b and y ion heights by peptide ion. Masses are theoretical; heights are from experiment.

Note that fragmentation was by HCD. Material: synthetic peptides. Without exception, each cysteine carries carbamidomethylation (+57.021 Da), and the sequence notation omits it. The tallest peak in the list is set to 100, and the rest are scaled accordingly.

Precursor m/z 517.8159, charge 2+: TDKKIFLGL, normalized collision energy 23
132.102 10 y1
189.123 39 y2
217.082 27 b2
302.207 15 y3
345.177 4 b3
367.216 1 b6(2+)
409.779 100 y7(2+)
423.758 50 b7(2+)
449.276 12 y4
452.269 31 b8(2+)
467.292 21 y8(2+)
473.272 7 b4
562.360 5 y5
586.356 20 b5
690.455 20 y6
733.424 16 b6
818.550 29 y7
846.508 31 b7
903.530 9 b8
933.577 2 y8

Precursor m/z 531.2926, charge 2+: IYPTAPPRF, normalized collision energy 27
166.086 7 y1
277.155 9 b2
344.692 1 y6(2+)
393.219 100 y7(2+)
474.751 5 y8(2+)
475.255 3 b4
516.293 18 y4
546.292 1 b5
587.330 18 y5
688.378 14 y6
785.430 46 y7
948.494 1 y8

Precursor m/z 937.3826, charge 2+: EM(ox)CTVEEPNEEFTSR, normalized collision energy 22
175.119 2 y1
262.151 5 y2
277.085 8 b2
363.199 9 y3
437.116 5 b3
510.267 9 y4
538.164 6 b4
637.232 15 b5
639.310 7 y5
766.275 12 b6
768.352 3 y6
799.344 10 y13(2+)
872.861 3 y14(2+)
882.395 2 y7
895.317 20 b7
979.448 100 y8
1106.413 1 b9
1108.491 42 y9
1235.455 3 b10
1237.533 67 y10
1336.602 17 y11
1364.498 2 b11
1437.649 9 y12
1511.567 2 b12
1597.680 10 y13
1612.614 1 b13

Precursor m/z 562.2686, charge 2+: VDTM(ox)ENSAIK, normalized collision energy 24
147.113 26 y1
215.103 32 b2
260.197 8 y2
316.150 10 b3
331.234 4 y3
404.697 3 y7(2+)
418.266 3 y4
455.221 100 y8(2+)
463.186 5 b4
512.734 29 y9(2+)
532.309 12 y5
661.352 28 y6
808.387 24 y7
864.340 4 b8
909.435 36 y8
977.424 5 b9
1024.462 40 y9

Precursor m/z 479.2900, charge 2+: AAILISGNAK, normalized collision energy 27
143.081 13 b2
147.113 17 y1
218.150 4 y2
256.166 55 b3
295.169 1 y6(2+)
332.193 2 y3
351.711 3 y7(2+)
369.250 24 b4
389.214 16 y4
408.253 9 y8(2+)
476.246 58 y5
482.334 5 b5
589.330 100 y6
702.414 71 y7
815.499 16 y8